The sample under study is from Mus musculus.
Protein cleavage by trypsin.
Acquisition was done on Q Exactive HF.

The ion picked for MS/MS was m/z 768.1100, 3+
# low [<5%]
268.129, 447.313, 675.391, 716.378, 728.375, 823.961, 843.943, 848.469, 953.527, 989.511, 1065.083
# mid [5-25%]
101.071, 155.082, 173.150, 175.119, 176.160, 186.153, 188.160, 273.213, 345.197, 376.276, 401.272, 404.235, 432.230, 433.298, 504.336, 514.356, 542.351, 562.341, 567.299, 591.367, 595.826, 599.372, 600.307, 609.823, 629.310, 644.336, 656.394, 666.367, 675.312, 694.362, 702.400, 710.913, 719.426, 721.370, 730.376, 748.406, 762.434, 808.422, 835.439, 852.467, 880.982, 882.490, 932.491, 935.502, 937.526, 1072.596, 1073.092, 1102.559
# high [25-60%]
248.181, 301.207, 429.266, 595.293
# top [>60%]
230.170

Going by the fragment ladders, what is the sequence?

The precursor, m/z 768.1100 with charge state 3+, has neutral mass 2301.308 Da.

Starting from water plus a proton (19.018), the y series reads from the C-terminus:
y1 376.276: +357.258 = K(+229.16)
y2 447.313: +71.037 = A
y3 504.336: +57.023 = G
y4 591.367: +87.031 = S
y5 719.426: +128.059 = Q
y6 848.469: +129.043 = E
y7 935.502: +87.033 = S
Gap between the last y ion and the whole peptide (MH+): 1366.81 = unidentified residues

b ions in order from the N-terminus, measured from a proton (1.007):
b1 301.207: +300.200 = A with the terminal +229.16
b2 429.266: +128.059 = Q
b3 542.351: +113.085 = L/I
b4 599.372: +57.021 = G
b5 656.394: +57.022 = G
b7 882.490: +226.096 = possibly E + P (order not shown)
b8 953.527: +71.037 = A

The complement of y 935.502 lies 414.29 from b 953.527: possibly G + K(+229.16) (order not shown)

So far the sequence reads [TMT6plex]-AQLGG<gap 226.096>A<gap 414.29>SEQSGAK[TMT6plex], with masses in place of the unread parts. Any L could be I.

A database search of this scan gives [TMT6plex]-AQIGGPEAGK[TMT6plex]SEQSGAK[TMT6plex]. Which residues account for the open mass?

- PE: calculated 226.095, observed 226.096
- GK[TMT6plex]: calculated 414.279, observed 414.29
The peptide's calculated mass is 2301.290 Da.

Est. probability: 0.99
Identified fragments: 101.071 is immonium Q, 230.170 is cleaved tag, 273.213 is a1, 301.207 is b1, 376.276 is y1, 401.272 is a2, 429.266 is b2, 447.313 is y2, 504.336 is y3, 514.356 is a3, 542.351 is b3, 591.367 is y4, 599.372 is b4, 656.394 is b5, 675.391 is y9(2+), 702.400 is y5-NH3, 710.913 is y10(2+), 719.426 is y5, 762.434 is precursor-NH3(3+), 823.961 is y12(2+), 848.469 is y6, 852.467 is y13(2+), 880.982 is y14(2+), 882.490 is b7, 935.502 is y7, 937.526 is y15(2+), 953.527 is b8